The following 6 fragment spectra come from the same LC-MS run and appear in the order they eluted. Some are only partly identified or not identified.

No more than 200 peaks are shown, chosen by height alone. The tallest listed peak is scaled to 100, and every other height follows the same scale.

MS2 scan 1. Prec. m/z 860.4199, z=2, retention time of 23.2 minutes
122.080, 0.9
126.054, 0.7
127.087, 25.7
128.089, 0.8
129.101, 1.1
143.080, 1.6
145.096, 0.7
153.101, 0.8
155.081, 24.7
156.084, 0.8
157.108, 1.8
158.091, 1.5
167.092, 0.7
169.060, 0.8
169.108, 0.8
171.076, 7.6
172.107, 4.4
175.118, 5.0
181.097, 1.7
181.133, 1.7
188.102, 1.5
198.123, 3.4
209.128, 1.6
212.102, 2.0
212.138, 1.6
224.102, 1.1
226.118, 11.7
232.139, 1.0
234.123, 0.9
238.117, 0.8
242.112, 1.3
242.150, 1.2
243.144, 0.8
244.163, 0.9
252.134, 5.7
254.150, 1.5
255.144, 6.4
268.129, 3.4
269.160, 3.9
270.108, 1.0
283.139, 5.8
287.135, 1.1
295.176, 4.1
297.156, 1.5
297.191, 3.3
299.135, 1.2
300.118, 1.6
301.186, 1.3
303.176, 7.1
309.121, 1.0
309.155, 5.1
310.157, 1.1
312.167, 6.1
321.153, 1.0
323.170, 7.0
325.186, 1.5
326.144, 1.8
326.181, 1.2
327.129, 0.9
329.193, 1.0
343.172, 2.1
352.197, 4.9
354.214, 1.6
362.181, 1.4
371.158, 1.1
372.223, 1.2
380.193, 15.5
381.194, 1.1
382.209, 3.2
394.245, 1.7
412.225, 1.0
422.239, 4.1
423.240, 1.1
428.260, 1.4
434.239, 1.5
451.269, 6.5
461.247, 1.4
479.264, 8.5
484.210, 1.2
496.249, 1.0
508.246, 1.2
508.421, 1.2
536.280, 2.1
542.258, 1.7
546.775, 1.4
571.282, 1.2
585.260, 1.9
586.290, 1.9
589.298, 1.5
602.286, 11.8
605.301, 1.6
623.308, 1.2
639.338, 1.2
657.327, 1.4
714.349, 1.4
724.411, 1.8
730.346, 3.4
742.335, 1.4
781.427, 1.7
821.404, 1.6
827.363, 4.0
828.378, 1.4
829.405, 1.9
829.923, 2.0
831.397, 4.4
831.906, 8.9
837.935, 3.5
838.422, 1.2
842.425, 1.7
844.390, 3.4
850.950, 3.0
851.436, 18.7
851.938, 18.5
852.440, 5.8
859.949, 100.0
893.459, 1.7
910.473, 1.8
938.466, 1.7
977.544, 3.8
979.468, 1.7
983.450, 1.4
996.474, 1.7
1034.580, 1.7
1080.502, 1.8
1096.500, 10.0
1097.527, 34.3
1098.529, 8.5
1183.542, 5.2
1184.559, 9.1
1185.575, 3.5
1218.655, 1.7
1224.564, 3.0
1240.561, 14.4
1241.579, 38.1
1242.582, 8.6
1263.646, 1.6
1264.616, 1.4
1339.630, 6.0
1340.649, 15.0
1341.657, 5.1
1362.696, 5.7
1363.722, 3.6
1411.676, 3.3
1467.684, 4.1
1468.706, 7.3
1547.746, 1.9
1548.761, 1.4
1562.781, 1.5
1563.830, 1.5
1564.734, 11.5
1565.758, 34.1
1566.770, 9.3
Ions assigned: 127.09 -> a2, 128.09 -> a2 isotope, 143.08 -> internal P(+15.99)G-CO, 155.08 -> b2, 156.08 -> b2 isotope, 157.11 -> y1-H2O, 158.09 -> y1-NH3, 171.08 -> internal P(+15.99)G, 175.12 -> y1, 224.10 -> internal GSP-H2O, 226.12 -> internal PGA, 232.14 -> y2, 234.12 -> b3-H2O, 242.11 -> internal GSP, 252.13 -> b3, 254.15 -> internal PGV, 299.14 -> internal GSPG, 300.12 -> internal P(+15.99)GE, 303.18 -> y3, 309.16 -> b4, 310.16 -> b4 isotope, 323.17 -> internal PPGA, 325.19 -> internal PGAV, 352.20 -> a5, 362.18 -> b5-H2O, 380.19 -> b5, 381.19 -> b5 isotope, 382.21 -> internal PGAVG, 422.24 -> internal PPGAV, 423.24 -> internal PPGAV isotope, 461.25 -> b6-H2O, 479.26 -> b6, 496.25 -> internal PGVNGA, 536.28 -> b7, 585.26 -> y6-NH3, 602.29 -> y6, 605.30 -> b8-H2O, 623.31 -> b8, 730.35 -> y8, 827.36 -> y9-NH3, 831.91 -> y19 2+, 844.39 -> y9, 983.45 -> y11-NH3, 1080.50 -> y12-NH3, 1097.53 -> y12, 1098.53 -> y12 isotope, 1184.56 -> y13, 1224.56 -> y14-NH3, 1241.58 -> y14, 1242.58 -> y14 isotope, 1340.65 -> y15, 1341.66 -> y15 isotope, 1411.68 -> y16, 1468.71 -> y17, 1547.75 -> y18-H2O, 1548.76 -> y18-H2O isotope, 1565.76 -> y18, 1566.77 -> y18 isotope
Match: GPPGAVGSPGVNGAP(+15.99)GEAGR
Certainty: fair, 70%

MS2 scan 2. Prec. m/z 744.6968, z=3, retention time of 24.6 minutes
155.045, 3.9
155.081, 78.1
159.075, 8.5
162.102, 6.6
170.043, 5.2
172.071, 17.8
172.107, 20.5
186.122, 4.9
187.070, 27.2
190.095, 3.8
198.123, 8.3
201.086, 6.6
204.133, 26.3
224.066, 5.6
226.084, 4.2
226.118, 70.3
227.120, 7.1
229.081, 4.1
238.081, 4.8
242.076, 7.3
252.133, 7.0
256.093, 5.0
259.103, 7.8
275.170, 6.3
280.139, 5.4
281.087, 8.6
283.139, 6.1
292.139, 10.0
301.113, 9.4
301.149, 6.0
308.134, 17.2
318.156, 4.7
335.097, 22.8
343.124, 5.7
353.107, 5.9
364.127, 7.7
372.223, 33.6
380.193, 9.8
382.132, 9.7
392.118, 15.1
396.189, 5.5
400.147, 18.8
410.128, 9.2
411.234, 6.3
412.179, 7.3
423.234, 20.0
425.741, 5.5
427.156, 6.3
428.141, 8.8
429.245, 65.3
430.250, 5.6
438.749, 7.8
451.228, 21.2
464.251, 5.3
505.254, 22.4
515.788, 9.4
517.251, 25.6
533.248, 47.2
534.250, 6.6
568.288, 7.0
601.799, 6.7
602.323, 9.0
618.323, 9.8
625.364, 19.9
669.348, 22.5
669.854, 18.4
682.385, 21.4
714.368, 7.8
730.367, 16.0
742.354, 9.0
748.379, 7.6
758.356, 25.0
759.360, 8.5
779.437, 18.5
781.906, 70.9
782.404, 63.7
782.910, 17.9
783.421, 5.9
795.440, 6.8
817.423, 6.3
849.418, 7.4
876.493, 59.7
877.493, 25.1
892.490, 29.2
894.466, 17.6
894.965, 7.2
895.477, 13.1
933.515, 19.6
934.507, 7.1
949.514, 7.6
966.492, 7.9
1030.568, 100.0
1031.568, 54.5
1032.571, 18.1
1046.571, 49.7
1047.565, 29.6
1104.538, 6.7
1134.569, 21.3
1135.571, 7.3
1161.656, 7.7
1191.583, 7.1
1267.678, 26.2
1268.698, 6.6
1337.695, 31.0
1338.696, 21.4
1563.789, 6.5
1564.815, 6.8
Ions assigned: 155.08 -> internal PG, 159.08 -> a2, 172.07 -> internal NG, 186.12 -> y2-H2O, 187.07 -> b2, 204.13 -> y2, 226.12 -> internal PGA, 227.12 -> internal PGA isotope, 252.13 -> internal PGP, 259.10 -> internal NGS, 275.17 -> y3, 283.14 -> internal GAPG, 292.14 -> internal GHP, 301.11 -> b3, 308.13 -> internal P(+15.99)GH, 372.22 -> y4, 380.19 -> internal PGAPG, 396.19 -> internal PGAP(+15.99)G, 427.16 -> b5-H2O, 428.14 -> b5-NH3, 429.25 -> y5, 430.25 -> y5 isotope, 438.75 -> y10 2+, 451.23 -> internal PGAPGA, 515.79 -> y12 2+, 533.25 -> internal PGAP(+15.99)GH, 534.25 -> internal PGAP(+15.99)GH isotope, 625.36 -> y7, 669.35 -> y15 2+, 669.85 -> y15 2+ isotope, 682.39 -> y8, 779.44 -> y9, 781.91 -> y18 2+, 782.40 -> y18 2+ isotope, 782.91 -> y18 2+ 2nd isotope, 817.42 -> y19 2+, 876.49 -> y10, 877.49 -> y10 isotope, 894.47 -> y21 2+, 894.97 -> y21 2+ isotope, 933.52 -> y11, 966.49 -> y23 2+, 1030.57 -> y12, 1031.57 -> y12 isotope, 1032.57 -> y12 2nd isotope, 1337.70 -> y15, 1338.70 -> y15 isotope
Match: GENGSPGAPGAP(+15.99)GHPGPPGPVGPAGK
Certainty: fair, 70%

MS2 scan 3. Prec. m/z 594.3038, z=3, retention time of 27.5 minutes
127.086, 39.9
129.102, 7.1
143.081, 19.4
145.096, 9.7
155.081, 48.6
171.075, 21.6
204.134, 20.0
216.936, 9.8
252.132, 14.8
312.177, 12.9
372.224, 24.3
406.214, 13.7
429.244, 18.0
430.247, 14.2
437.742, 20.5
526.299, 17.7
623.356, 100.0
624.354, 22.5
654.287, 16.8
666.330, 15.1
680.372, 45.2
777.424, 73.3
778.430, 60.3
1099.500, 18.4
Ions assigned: 127.09 -> internal GP-CO, 129.10 -> a2, 143.08 -> internal P(+15.99)G-CO, 155.08 -> internal GP, 171.08 -> internal P(+15.99)G, 204.13 -> y2, 252.13 -> internal GPP, 312.18 -> y7 2+, 372.22 -> y4, 429.24 -> y5, 437.74 -> y10 2+, 526.30 -> y6, 623.36 -> y7, 624.35 -> y7 isotope, 680.37 -> y8, 777.42 -> y9, 778.43 -> y9 isotope
Match: VGPP(+15.99)GPSGNAGPPGPPGPAGK
Certainty: speculative, 35%

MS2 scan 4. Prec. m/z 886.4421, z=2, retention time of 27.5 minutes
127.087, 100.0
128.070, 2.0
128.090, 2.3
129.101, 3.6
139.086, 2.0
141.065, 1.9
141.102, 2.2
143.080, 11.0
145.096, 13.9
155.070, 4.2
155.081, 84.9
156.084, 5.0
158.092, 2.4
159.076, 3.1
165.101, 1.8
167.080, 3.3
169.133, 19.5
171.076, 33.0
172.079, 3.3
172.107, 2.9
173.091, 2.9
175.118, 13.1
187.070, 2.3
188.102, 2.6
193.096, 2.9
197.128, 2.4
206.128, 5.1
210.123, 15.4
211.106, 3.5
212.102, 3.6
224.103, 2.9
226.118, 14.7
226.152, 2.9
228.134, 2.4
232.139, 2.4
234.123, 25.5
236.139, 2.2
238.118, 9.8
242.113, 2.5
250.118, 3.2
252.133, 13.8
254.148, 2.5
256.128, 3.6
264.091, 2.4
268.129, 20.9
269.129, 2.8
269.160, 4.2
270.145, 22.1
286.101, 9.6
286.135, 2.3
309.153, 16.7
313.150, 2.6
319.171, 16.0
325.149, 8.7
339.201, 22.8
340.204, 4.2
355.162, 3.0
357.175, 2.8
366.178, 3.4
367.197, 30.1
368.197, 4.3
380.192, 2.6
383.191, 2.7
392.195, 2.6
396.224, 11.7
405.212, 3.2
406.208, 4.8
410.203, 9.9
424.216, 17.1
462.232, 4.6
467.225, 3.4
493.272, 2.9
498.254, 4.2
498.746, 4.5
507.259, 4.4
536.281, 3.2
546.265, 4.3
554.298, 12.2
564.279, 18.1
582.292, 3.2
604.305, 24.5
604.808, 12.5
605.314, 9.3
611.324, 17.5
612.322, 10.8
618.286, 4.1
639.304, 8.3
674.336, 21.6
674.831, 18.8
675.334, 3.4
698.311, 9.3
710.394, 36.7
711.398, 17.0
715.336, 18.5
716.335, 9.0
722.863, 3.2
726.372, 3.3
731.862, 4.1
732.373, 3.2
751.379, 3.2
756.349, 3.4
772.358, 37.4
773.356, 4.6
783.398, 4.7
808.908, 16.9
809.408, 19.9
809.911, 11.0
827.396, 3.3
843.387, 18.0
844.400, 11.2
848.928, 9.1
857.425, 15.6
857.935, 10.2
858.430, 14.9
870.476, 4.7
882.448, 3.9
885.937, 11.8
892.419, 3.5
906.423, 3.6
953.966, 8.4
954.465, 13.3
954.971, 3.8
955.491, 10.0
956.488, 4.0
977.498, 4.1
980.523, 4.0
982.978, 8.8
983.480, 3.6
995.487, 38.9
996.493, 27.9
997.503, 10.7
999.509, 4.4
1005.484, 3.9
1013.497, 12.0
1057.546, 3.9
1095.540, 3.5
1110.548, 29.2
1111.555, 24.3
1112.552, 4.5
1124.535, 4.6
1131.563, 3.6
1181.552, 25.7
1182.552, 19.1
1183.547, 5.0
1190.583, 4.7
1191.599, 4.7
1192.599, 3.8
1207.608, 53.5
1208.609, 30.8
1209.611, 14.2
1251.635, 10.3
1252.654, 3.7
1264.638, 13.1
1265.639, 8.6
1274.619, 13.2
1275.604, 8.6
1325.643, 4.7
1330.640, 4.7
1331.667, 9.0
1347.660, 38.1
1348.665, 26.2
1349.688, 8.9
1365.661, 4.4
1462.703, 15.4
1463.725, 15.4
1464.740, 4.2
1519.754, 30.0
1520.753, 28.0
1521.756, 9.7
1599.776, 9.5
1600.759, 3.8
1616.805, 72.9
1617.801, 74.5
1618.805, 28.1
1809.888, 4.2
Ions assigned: none made
Match: none found

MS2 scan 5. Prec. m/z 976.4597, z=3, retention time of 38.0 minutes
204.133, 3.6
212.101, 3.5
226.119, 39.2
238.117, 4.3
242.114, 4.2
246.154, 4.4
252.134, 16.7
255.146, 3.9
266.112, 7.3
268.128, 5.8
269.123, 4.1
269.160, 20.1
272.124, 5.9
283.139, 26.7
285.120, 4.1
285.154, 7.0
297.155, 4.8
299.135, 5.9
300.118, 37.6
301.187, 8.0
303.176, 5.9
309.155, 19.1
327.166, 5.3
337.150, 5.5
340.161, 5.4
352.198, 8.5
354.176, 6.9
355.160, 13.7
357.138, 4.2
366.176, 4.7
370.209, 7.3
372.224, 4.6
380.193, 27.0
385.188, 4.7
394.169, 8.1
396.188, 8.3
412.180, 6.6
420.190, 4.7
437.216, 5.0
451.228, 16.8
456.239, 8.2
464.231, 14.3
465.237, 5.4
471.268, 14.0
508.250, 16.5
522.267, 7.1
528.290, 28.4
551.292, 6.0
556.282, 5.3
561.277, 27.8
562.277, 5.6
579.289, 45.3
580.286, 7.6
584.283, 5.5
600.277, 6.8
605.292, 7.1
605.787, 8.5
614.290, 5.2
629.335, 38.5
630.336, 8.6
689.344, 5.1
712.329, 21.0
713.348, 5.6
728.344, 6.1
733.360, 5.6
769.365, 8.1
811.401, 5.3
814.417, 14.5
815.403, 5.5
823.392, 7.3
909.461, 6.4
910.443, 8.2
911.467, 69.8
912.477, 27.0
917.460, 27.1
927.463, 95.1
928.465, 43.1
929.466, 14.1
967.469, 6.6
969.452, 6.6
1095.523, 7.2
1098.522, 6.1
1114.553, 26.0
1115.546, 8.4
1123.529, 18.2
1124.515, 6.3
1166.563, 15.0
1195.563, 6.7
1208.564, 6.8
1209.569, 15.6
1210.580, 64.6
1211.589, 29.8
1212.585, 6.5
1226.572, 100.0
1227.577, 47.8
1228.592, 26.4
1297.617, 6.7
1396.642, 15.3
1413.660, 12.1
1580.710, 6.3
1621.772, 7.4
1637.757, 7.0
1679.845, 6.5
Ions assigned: 226.12 -> internal PQ, 242.11 -> internal GP(+15.99)A, 246.15 -> y2, 252.13 -> b3, 283.14 -> internal GPQ, 297.16 -> internal PGAA, 299.14 -> internal QGP(+15.99), 300.12 -> internal GEP(+15.99), 303.18 -> y3, 309.16 -> b4, 327.17 -> internal TGPA, 340.16 -> internal GPQG, 352.20 -> a5, 354.18 -> internal PGAAG, 355.16 -> internal AGEP, 357.14 -> internal GEP(+15.99)G, 380.19 -> b5, 437.22 -> internal PGPQG, 451.23 -> b6, 464.23 -> y10 2+, 471.27 -> y5, 508.25 -> b7, 528.29 -> y6, 551.29 -> a8, 561.28 -> b8-H2O, 562.28 -> b8-H2O isotope, 579.29 -> b8, 580.29 -> b8 isotope, 584.28 -> internal PGPQGF, 605.79 -> y13 2+, 629.34 -> y7, 630.34 -> y7 isotope, 733.36 -> b10, 814.42 -> y9, 909.46 -> y10-H2O, 910.44 -> y10-NH3, 927.46 -> y10, 928.47 -> y10 isotope, 929.47 -> y10 2nd isotope, 1095.52 -> y12-H2O, 1210.58 -> y13, 1211.59 -> y13 isotope, 1212.59 -> y13 2nd isotope, 1396.64 -> y15, 1580.71 -> y17, 1637.76 -> y18
Match: GPPGAAGAPGPQGFQGP(+15.99)AGEPGEP(+15.99)GQTGPAGAR
Certainty: speculative, 25%
Alternative assignments: GPPGAAGAP(+15.99)GPQGFQGPAGEPGEP(+15.99)GQTGPAGAR (speculative, 20%); GPPGAAGAPGP(+15.99)QGFQGPAGEPGEP(+15.99)GQTGPAGAR (speculative, 10%); GPPGAAGAPGPQGFQGPAGEP(+15.99)GEP(+15.99)GQTGPAGAR (speculative, 10%)
The peaks do not settle the modification site.

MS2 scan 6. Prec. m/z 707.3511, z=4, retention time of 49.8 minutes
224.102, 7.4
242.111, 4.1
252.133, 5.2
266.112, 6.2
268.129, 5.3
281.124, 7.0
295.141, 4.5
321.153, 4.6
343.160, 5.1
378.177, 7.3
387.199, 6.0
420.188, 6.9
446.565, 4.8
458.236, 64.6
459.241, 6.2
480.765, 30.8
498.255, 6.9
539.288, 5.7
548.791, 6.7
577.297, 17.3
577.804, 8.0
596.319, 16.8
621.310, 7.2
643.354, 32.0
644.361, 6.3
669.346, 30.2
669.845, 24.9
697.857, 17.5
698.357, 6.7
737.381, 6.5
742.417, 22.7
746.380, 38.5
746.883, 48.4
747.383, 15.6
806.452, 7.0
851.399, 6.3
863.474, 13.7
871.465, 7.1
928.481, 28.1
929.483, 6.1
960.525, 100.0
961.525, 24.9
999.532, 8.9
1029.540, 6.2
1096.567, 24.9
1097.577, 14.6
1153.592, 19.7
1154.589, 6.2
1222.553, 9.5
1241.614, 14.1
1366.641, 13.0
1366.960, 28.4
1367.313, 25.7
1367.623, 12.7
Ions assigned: 224.10 -> internal GPS-H2O, 242.11 -> internal GPS, 252.13 -> internal GPP, 268.13 -> internal GPP(+15.99), 343.16 -> internal GEVG, 446.57 -> y14 3+, 458.24 -> y4, 459.24 -> y4 isotope, 548.79 -> y11 2+, 577.30 -> y12 2+, 577.80 -> y12 2+ isotope, 643.35 -> y6, 644.36 -> y6 isotope, 669.35 -> y14 2+, 669.85 -> y14 2+ isotope, 697.86 -> y15 2+, 698.36 -> y15 2+ isotope, 737.38 -> y16-H2O 2+, 742.42 -> y7, 746.38 -> y16 2+, 746.88 -> y16 2+ isotope, 747.38 -> y16 2+ 2nd isotope, 871.47 -> y8, 928.48 -> y9, 929.48 -> y9 isotope, 999.53 -> y10, 1096.57 -> y11, 1097.58 -> y11 isotope, 1153.59 -> y12, 1154.59 -> y12 isotope, 1222.55 -> b13
Match: GEQGPP(+15.99)GPPGFQGLPGPSGPAGEVGKPGER
Certainty: speculative, 20%
Alternative assignments: GEQGPPGPP(+15.99)GFQGLPGPSGPAGEVGKPGER (speculative, 20%)
The peaks do not settle the modification site.

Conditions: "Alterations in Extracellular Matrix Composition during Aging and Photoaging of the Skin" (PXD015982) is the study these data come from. The specimen is from Homo sapiens. Conditions of this sample: material: skin, hip; extract: insoluble ECM fraction (CNBr digest). Enzyme: trypsin. MS instrument: LTQ Orbitrap Velos.